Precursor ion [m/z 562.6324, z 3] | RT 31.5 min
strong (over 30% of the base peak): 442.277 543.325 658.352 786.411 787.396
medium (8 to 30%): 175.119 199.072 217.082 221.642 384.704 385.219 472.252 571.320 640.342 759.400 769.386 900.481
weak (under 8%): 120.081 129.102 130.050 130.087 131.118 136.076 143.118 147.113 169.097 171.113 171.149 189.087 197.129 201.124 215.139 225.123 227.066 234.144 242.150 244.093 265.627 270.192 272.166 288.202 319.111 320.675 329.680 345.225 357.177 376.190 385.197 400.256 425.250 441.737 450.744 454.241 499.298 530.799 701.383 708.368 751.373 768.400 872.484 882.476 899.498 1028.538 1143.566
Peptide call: RIN[Deamidated]SVSELQDTPAVR (probable)
Chemical formula: C70H120N22O26 | Precursor mass error: +0.6 ppm | Matched intensity: 88% | Cleavages seen: 12 of 14 | Source protein: Large ribosomal subunit protein uL30 (rpmD, Q0K637) | Position in protein: 32-46 | Order not fixed by the main ion series: R1-I2, A13-V14
Fragment assignments: 143.118 (internal AV-CO); 169.097 (internal PA); 171.113 (internal AV); 175.119 (y1); 189.087 (internal SE-CO); 199.072 (internal SE-H2O); 217.082 (internal SE); 221.642 (y4^2); 242.150 (internal LQ); 244.093 (internal QD); 270.192 (b2); 272.166 (y5^2); 320.675 (b6-H2O^2); 329.680 (b6^2); 345.225 (y3); 357.177 (internal LQD); 384.704 (y7-H2O^2); 385.197 (b7-H2O^2); 385.219 (b3); 425.250 (y4-NH3); 441.737 (b8-H2O^2); 442.277 (y4); 450.744 (b8^2); 454.241 (b4-H2O); 472.252 (b4); 543.325 (y5); 571.320 (b5); 640.342 (b6-H2O); 658.352 (b6); 759.400 (a7); 768.400 (y7-H2O); 769.386 (b7-H2O); 786.411 (y7); 787.396 (b7); 872.484 (a8); 882.476 (b8-H2O); 899.498 (y8); 900.481 (b8); 1028.538 (b9); 1143.566 (b10)

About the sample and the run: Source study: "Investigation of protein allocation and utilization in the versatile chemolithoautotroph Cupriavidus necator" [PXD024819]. The biological material was derived from Cupriavidus necator H16. Conditions of this sample: strain: H16 (DSM 428); genome: GCA_000009285.2; material: whole cells; setting: chemostat steady state; medium: minimal medium, ammonium limitation (fructose carbon source); dilution rate: 0.25 per hour. The peptides result from digestion with trypsin. Precursors were fragmented using HCD; instrument: Q Exactive HF.